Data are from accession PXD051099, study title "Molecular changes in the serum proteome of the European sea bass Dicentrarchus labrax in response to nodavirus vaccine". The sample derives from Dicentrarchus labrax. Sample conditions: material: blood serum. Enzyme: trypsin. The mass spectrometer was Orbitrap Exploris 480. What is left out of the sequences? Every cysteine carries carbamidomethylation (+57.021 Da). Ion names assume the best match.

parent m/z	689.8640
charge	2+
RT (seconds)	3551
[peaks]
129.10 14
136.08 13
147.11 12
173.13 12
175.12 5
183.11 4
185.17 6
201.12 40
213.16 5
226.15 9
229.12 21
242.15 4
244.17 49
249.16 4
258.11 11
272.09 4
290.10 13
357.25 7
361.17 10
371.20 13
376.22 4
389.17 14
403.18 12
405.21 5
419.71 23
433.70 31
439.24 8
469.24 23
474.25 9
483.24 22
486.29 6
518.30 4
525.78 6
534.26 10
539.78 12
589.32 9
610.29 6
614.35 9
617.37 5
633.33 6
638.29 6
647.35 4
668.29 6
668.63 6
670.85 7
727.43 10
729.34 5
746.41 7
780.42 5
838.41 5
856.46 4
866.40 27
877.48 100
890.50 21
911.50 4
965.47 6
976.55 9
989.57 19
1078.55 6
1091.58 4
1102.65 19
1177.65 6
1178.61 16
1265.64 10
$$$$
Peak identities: y(1) = 175.12, y(4) = 518.30, y(5) = 617.37, y(6) = 780.42, y(7) = 877.48, y(7) 2+ = 439.24, y(8) = 976.55, y(9) = 1091.58, y(10) = 1178.61, y(11) = 1265.64, y(11) 2+ = 633.33, b(2) = 201.12, b(4) = 403.18, b(2)-H2O = 183.11, a(2) = 173.13, int. SSD-H2O = 272.09, int. SSD = 290.10, int. SSDV = 389.17, immonium Y = 136.08
Proposed sequence: ISSDVPYVETLR
Match confidence: 0.99
Modifications: none; Molecular formula: C61H99N15O21; Precursor error: -0.4 ppm; Intensity explained: 36%; Bonds covered: 9 of 11; Taxon: Dicentrarchus labrax
Probable second peptide in the scan: VEQKEDHVLVYIQELPK [z=3] - y(1) = 147.11, b(2) = 229.12, y(2) = 244.17, y(3) = 357.25, y(4) = 486.29, y(5) = 614.35, y(6) = 727.43, b(7) = 866.40, y(7) = 890.50, b(8) = 965.47, y(8) = 989.57, b(9) = 1078.55, y(9) = 1102.65